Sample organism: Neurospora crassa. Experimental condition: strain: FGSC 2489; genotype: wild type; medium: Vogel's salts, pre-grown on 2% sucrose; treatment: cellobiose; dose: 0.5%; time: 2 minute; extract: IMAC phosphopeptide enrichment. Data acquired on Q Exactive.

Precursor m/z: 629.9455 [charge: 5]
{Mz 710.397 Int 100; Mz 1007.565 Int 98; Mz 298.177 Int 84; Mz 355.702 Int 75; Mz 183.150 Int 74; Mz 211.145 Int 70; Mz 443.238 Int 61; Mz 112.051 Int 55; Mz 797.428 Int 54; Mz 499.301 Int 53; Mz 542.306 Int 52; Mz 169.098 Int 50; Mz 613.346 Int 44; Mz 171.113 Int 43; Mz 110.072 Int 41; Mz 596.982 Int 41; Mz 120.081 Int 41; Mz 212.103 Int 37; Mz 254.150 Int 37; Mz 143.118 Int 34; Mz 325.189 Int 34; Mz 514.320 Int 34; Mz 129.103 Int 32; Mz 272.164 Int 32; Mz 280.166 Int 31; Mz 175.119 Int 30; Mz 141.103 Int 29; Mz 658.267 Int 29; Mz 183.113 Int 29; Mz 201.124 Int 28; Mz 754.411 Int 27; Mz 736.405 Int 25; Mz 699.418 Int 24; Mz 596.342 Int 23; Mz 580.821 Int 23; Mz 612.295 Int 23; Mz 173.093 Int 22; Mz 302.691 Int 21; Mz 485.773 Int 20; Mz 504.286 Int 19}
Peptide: unknown
Measured neutral mass: 3144.691 Da